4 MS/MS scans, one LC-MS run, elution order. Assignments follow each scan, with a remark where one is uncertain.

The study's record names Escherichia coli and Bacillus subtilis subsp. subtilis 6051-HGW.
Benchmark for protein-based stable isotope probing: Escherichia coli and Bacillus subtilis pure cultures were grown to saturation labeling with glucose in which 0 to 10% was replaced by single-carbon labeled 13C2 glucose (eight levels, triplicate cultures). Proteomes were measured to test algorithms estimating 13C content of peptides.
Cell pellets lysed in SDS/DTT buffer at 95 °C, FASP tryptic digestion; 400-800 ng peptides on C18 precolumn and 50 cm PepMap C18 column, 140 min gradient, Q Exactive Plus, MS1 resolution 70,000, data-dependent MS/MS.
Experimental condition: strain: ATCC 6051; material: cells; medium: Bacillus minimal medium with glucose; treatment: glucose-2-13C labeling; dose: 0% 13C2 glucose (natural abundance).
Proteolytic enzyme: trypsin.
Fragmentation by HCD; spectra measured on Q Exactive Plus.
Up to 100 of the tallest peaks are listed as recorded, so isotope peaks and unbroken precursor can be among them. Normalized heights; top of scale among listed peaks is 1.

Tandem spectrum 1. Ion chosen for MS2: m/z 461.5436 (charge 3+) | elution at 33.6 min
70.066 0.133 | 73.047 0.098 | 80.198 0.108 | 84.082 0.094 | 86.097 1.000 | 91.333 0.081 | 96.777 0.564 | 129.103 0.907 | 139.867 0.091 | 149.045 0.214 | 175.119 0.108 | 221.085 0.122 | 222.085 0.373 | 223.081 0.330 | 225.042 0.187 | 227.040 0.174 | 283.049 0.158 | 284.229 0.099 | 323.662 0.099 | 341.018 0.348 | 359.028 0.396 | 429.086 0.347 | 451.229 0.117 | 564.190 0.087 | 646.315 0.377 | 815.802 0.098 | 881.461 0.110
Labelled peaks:
175.119 → y1+
646.315 → b6+
323.662 → b6++
70.066 → immonium P
84.082 → immonium K-NH3
Best match: KGFPESYDM(+15.99)HR
Reliability: 60%

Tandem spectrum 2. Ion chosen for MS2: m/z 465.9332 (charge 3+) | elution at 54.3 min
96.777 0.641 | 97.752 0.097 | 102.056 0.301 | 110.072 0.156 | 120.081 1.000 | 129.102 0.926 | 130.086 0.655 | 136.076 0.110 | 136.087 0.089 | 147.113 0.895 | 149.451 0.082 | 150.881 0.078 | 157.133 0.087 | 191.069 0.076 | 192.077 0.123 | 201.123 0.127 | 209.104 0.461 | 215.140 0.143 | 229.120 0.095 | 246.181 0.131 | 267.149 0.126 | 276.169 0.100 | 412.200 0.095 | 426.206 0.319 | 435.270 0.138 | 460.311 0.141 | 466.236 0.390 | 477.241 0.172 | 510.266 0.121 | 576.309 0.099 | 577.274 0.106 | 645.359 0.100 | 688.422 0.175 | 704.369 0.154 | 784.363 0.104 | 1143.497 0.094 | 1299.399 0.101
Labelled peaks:
147.113 → y1+
246.181 → y2+
460.311 → y4+
688.422 → y6+
209.104 → b2+
412.200 → b7++
129.102 → y1-H2O+
130.086 → y1-NH3+
510.266 → b9-H2O++
102.056 → immonium E
110.072 → immonium H
Best match: AHKELEDLTLVK
Reliability: 99%
Elemental formula: C62H106N16O20
Mass error: +0.6 ppm
Intensity explained: 46%
Cleavages seen: 6 of 11
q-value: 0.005
Protein match: Argininosuccinate synthase (argG, O34347)
Protein's organism: Bacillus subtilis
Order taken from the database: A1-H2, K3-E6, T9-L10

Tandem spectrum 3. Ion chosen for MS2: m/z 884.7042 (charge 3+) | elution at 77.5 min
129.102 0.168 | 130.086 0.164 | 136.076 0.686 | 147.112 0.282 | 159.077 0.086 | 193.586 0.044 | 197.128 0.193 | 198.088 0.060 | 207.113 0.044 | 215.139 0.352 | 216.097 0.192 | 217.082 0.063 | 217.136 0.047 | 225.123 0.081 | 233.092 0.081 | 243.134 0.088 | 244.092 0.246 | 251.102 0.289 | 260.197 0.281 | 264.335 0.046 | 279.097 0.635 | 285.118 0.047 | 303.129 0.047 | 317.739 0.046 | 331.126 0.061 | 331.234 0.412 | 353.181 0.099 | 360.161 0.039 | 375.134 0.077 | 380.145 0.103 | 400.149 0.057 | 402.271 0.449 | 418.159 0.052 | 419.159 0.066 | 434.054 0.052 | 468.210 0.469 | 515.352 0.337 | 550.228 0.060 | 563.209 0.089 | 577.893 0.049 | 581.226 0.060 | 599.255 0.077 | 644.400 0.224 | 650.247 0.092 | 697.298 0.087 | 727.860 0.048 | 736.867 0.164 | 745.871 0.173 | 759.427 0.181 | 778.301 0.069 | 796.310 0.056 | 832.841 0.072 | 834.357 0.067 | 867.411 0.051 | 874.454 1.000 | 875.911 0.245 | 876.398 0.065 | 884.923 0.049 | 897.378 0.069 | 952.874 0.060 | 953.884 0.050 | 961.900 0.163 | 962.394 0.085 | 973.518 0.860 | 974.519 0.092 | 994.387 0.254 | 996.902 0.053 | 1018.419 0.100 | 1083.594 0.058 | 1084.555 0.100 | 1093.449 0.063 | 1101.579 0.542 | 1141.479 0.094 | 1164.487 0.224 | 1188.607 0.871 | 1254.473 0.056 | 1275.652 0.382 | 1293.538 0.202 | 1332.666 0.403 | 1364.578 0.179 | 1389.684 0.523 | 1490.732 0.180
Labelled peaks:
147.112 → y1+
550.228 → y4+
697.298 → y5+
834.357 → y6+
994.387 → y7+
1093.449 → y8+
1164.487 → y9+
1293.538 → y10+
1364.578 → y11+
832.841 → y14++
897.378 → y15++
961.900 → y16++
1018.419 → y17++
1141.479 → y19++
243.134 → b2+
129.102 → y1-H2O+
130.086 → y1-NH3+
952.874 → y16-H2O++
225.123 → b2-H2O+
353.181 → b3-H2O+
468.210 → b4-H2O+
599.255 → b5-H2O+
215.139 → a2+
360.161 → int. DMI
375.134 → int. QDM
962.394 → y16++ M+1
Best match: EIQDMIEEDGQAEAVC(+57.02)HFC(+57.02)NEK
Reliability: 99%
Elemental formula: C108H166N30O42S3
Mass error: -1.1 ppm
Intensity explained: 24%
Cleavages seen: 15 of 21
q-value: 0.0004
Protein match: 33 kDa chaperonin (hslO, P37565)
Protein's organism: Bacillus subtilis
Order taken from the database: E1-I2, D4-M5, D9-Q11, C19-E21
Likely also present: YDTGGSSQVDDELAALK, 2+, precursor 884.91. Ions: y2+ 260.197, b2+ 279.097, y3+ 331.234, b3+ 380.145, y4+ 402.271, y5+ 515.352, y6+ 644.400, y7+ 759.427, b8+ 796.310, y8+ 874.454, y9+ 973.518, y10+ 1101.579, y11+ 1188.607, b12+ 1254.473, y13+ 1332.666, y14+ 1389.684, y15+ 1490.732

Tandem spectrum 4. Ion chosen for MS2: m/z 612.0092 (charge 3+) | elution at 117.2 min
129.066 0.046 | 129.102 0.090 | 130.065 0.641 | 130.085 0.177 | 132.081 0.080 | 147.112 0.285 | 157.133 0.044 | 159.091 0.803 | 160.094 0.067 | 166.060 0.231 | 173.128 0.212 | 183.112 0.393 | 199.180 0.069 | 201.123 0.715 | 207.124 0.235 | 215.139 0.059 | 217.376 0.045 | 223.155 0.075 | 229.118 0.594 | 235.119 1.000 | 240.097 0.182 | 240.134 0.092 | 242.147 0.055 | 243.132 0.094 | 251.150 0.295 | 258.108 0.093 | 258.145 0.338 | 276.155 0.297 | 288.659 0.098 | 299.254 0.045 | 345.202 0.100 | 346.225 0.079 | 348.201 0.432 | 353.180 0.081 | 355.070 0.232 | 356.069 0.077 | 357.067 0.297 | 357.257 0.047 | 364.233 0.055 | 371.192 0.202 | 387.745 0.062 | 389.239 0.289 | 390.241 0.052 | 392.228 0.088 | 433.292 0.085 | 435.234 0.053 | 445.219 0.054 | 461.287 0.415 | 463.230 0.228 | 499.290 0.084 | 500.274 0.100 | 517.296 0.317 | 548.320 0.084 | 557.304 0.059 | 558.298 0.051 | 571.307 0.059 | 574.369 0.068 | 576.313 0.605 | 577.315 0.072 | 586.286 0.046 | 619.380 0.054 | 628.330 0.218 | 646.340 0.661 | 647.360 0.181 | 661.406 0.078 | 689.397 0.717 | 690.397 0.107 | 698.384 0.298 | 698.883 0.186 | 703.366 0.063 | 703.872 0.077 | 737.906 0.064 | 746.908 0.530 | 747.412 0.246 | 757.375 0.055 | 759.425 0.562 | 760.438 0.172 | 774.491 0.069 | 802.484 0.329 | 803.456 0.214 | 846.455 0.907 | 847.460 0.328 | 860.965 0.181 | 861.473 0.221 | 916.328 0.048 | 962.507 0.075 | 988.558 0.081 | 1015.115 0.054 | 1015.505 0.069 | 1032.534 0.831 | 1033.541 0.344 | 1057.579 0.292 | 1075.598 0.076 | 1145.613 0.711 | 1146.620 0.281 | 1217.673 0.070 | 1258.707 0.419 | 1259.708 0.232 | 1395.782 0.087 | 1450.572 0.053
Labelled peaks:
147.112 → y1+
276.155 → y2+
389.239 → y3+
517.296 → y4+
646.340 → y5+
759.425 → y6+
846.455 → y7+
1032.534 → y8+
1145.613 → y9+
1258.707 → y10+
698.384 → y11++
746.908 → y12++
803.456 → y13++
860.965 → y14++
229.118 → b2+
576.313 → b5+
288.659 → b5++
689.397 → b6+
345.202 → b6++
802.484 → b7+
988.558 → b8+
1075.598 → b9+
129.102 → y1-H2O+
130.085 → y1-NH3+
258.145 → y2-H2O+
499.290 → y4-H2O+
500.274 → y4-NH3+
628.330 → y5-H2O+
1015.505 → y8-NH3+
737.906 → y12-H2O++
558.298 → b5-H2O+
1057.579 → b9-H2O+
201.123 → a2+
548.320 → a5+
661.406 → a6+
774.491 → a7+
207.124 → int. PH-CO
215.139 → int. LE-CO
223.155 → int. HL-CO
235.119 → int. PH
240.097 → int. EQ-H2O
242.147 → int. QI
243.132 → int. LE
251.150 → int. HL
258.108 → int. EQ
348.201 → int. LPH
353.180 → int. LEQ-H2O
364.233 → int. HLL
371.192 → int. LEQ
461.287 → int. LPHL
463.230 → int. DLPH
159.091 → immonium W
160.094 → immonium W M+1
390.241 → y3+ M+1
577.315 → b5+ M+1
690.397 → b6+ M+1
698.883 → y11++ M+1
747.412 → y12++ M+1
847.460 → y7+ M+1
861.473 → y14++ M+1
1033.541 → y8+ M+1
1146.620 → y9+ M+1
1259.708 → y10+ M+1
Best match: IDLPHLLWSLEQIEK
Reliability: 99%
Elemental formula: C86H136N20O24
Mass error: +1.2 ppm
Intensity explained: 81%
Cleavages seen: 14 of 14
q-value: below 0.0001
Protein match: Quinolinate synthase (nadA, Q9KWZ1)
Protein's organism: Bacillus subtilis
Order taken from the database: none